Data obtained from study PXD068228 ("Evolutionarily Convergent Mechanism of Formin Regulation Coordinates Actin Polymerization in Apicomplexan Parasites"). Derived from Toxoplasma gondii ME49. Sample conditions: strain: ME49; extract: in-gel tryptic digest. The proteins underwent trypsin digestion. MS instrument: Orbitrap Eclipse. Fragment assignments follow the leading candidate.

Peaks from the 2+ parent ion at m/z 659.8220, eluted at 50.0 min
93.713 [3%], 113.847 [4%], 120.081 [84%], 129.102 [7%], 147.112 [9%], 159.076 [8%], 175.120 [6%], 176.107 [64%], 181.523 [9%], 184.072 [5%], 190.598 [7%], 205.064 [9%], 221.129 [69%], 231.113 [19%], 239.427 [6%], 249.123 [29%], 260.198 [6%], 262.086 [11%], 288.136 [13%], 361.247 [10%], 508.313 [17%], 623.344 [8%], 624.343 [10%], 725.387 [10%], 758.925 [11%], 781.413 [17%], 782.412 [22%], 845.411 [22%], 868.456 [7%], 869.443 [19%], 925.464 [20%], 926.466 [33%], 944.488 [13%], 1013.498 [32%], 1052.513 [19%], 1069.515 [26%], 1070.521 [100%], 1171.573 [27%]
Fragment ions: y1 +K = 147.112 | y8 = 926.466 | y9 +S = 1013.498 | y10 +G = 1070.521 | y11 +T = 1171.573 | b2 +FT = 249.123 | y1-H2O = 129.102 | y10-H2O = 1052.513 | b2-H2O = 231.113 | b3-H2O = 288.136 | a2 = 221.129 | int. TG = 159.076 | imm. F = 120.081
Top candidate: FTGSVMPSTYTK [fairly high]
Modifications: none
Elemental formula: C59H91N13O19S
Share of listed intensity explained: 57%
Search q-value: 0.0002
Protein: guanylate cyclase (TGME49_254370, S8GT16)
Location: 700-711
Order not fixed by the main ion series: V5-T11